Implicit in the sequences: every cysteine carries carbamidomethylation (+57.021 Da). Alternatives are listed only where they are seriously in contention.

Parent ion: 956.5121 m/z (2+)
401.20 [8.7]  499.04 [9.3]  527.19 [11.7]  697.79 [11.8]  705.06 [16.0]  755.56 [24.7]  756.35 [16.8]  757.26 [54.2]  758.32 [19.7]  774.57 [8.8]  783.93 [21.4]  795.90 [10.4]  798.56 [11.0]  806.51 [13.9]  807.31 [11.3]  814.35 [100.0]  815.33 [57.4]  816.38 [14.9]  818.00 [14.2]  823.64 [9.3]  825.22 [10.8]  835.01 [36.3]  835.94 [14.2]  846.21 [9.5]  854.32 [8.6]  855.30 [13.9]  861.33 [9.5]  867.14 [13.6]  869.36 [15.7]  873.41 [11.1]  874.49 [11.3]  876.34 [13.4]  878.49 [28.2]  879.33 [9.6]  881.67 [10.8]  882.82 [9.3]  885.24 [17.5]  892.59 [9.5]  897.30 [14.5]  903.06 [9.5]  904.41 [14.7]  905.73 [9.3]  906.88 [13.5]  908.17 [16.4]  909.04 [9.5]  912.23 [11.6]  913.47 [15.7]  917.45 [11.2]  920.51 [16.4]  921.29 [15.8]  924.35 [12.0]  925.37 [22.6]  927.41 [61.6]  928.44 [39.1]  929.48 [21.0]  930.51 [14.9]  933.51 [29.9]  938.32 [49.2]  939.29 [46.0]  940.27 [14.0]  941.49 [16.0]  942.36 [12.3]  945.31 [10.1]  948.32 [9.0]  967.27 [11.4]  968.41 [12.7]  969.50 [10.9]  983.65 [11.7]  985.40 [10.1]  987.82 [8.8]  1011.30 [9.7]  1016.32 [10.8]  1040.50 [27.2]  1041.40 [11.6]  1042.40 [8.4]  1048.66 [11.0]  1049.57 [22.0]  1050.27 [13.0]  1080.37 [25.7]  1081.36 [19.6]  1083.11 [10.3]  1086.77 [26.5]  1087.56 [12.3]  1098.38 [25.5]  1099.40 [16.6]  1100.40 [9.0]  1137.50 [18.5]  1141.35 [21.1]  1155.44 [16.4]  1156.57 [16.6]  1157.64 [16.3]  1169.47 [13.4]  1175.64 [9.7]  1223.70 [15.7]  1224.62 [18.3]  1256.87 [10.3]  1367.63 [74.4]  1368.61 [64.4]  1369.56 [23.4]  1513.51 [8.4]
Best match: VGSGPFPTEILGPSGDLLR
Probability correct: 0.99
Competing matches: n/a
Molecular formula: C86H138N22O27 | Backbone bonds with an ion: 11 of 18
Fragment assignments: 401.20: y(3), 527.19: b(6)-H2O, 757.26: y(7), 758.32: y(7) isotope, 806.51: y(15)^2, 814.35: y(8), 815.33: y(8) isotope, 835.01: y(16)^2, 854.32: b(9)-H2O, 878.49: y(17)^2, 906.88: y(18)^2, 927.41: y(9), 928.44: y(9) isotope, 985.40: b(10), 1040.50: y(10), 1041.40: y(10) isotope, 1137.50: b(12)-H2O, 1155.44: b(12), 1169.47: y(11), 1367.63: y(13), 1368.61: y(13) isotope

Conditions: Enzyme: trypsin. Fragmentation = CID. Fragment masses are of low resolution, good to about 0.5 m/z.